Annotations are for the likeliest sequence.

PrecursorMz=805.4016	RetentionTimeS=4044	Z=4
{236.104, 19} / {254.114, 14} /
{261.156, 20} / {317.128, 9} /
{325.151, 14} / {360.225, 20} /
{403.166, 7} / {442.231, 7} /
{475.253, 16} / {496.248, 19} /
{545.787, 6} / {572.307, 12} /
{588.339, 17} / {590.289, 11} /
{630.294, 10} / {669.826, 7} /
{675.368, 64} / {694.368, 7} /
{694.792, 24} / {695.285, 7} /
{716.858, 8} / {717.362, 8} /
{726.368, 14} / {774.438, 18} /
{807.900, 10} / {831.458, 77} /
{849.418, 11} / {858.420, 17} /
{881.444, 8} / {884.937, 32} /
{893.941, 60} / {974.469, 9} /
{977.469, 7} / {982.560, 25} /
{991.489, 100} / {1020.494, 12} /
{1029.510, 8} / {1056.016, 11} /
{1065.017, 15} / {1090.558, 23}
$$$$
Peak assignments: y3 261.156, y4 360.225, y5 475.253, y6 588.339, y7 675.368, y8 774.438, y9 831.458, y10 991.489, y10^2 496.248, y11 1090.558, y11^2 545.787, y15^2 716.858, y25^3 881.444, b11^2 669.826, b12^2 726.368, b13^2 807.900, b14^2 858.420, b15^2 893.941, b18^2 1029.510, b19^2 1065.017, y10-17 974.469, b12-18^2 717.362, b14-18^2 849.418, b15-18^2 884.937, b17-17^2 977.469, b18-18^2 1020.494, b19-18^2 1056.016, VC(+57.02)G internal 317.128, PSSAV internal 442.231
Proposed sequence: M(+15.99)FKGPEKDIEFIYTAPSSAVC(+57.02)GVSLDVGGK
Assignment confidence: 0.99
Modified residues: oxidation on M1 and carbamidomethylation on C21 | Monoisotopic mass: 3217.5675 Da | Explained intensity: 81% | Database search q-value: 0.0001 | Source protein: Metalloproteinase inhibitor 2 (TIMP2, P16035) | Residues: 78-107 | Organism: Homo sapiens

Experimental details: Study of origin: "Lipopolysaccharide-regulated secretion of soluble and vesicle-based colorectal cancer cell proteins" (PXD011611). The sample derives from Homo sapiens. Sample details: health: colorectal cancer. Digestion protease: trypsin. Data were collected with HCD fragmentation on Q Exactive.